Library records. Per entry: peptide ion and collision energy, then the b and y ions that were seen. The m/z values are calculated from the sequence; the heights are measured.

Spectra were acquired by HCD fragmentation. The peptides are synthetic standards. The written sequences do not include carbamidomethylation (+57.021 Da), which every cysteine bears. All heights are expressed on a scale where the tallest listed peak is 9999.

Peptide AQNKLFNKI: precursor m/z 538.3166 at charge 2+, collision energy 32
132.1019 : 1000 y1
200.1030 : 9999 b2
260.1969 : 4799 y2
261.1577 : 1000 y4++
314.1459 : 1500 b3
374.2398 : 2800 y3
438.7687 : 800 y7++
442.2408 : 1500 b4
472.7693 : 1100 b8++
502.7980 : 1000 y8++
521.3082 : 5200 y4
555.3250 : 3899 b5
634.3923 : 3000 y5
702.3933 : 3100 b6
762.4872 : 2500 y6
816.4363 : 2500 b7
876.5302 : 7099 y7
944.5312 : 800 b8

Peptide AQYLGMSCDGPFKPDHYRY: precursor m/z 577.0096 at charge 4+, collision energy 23
200.1030 : 6801 b2
363.1663 : 2600 b3
427.2121 : 800 y10+++
501.2456 : 300 y3
518.8980 : 400 y12+++
547.9087 : 2600 y13+++
591.5888 : 1200 y14+++
610.5960 : 6498 y15+++
611.8038 : 800 y9++
638.3045 : 500 y4
640.3146 : 2700 y10++
648.2906 : 6000 y16+++
697.8280 : 2900 y11++
702.6451 : 9999 y17+++
708.6524 : 1100 b18+++
777.8433 : 1600 y12++
821.3594 : 4399 y13++
850.3842 : 700 y6
886.8796 : 800 y14++
915.3903 : 9599 y15++
971.9324 : 700 y16++

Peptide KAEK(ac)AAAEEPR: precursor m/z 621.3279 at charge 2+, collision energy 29
175.1190 : 500 y1
200.1394 : 1100 b2
272.1717 : 9999 y2
329.1819 : 1200 b3
401.2143 : 1500 y3
457.2405 : 500 y8++
499.2875 : 1300 b4
521.7618 : 500 y9++
530.2569 : 1000 y4
557.2804 : 400 y10++
570.3246 : 1300 b5
601.2940 : 2500 y5
641.3617 : 900 b6
672.3311 : 3999 y6
712.3988 : 600 b7
743.3682 : 5400 y7
841.4414 : 1100 b8
913.4738 : 2800 y8
970.4840 : 4199 b9
1042.5164 : 3501 y9
1113.5535 : 4799 y10

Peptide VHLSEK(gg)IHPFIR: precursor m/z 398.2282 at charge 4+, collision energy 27
175.1190 : 1700 y1
237.1346 : 7001 b2
266.6657 : 9999 y4++
288.2030 : 1600 y2
335.1952 : 1400 y5++
350.2187 : 2500 b3
391.7372 : 1500 y6++
435.2714 : 2700 y3
437.2507 : 500 b4
472.5980 : 1200 b11+++
497.6124 : 1400 y11+++
512.8062 : 600 y7++
532.3242 : 7699 y4
669.3831 : 1899 y5
708.3933 : 800 b11++
782.4672 : 600 y6
921.5153 : 600 b7